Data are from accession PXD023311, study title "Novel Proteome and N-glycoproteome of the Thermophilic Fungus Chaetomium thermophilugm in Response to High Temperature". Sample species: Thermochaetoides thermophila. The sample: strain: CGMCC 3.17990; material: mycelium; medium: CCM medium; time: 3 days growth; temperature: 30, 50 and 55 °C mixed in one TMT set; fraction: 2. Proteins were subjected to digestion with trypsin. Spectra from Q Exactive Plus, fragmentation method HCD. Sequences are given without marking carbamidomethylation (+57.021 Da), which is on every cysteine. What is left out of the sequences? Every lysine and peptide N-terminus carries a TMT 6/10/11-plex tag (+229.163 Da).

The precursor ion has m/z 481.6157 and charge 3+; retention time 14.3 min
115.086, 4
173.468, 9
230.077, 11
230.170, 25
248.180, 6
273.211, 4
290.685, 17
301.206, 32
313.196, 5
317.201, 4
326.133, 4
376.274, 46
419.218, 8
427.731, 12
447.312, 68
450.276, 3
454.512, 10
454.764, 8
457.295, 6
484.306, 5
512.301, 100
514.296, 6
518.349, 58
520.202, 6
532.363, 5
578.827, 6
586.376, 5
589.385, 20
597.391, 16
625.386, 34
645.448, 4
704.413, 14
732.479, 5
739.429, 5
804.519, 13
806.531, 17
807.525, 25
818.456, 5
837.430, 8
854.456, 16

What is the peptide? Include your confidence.
- APNINDAAAK	99%

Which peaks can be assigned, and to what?
376.274  y1+
447.312  y2+
518.349  y3+
589.385  y4+
704.413  y5+
818.456  y6+
301.206  b1+
512.301  b3+
625.386  b4+
739.429  b5+
854.456  b6+
837.430  b6-NH3+
273.211  a1+
484.306  a3+
597.391  a4+
230.077  int(ND)
230.170  whole tag

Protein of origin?
Putative pyridoxal phosphate binding protein (CTHT_0003130, G0RZJ0, Chaetomium thermophilum), residues 2 to 11.

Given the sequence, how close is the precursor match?
By calculation the m/z is 481.6171, which means an error of -2.9 ppm.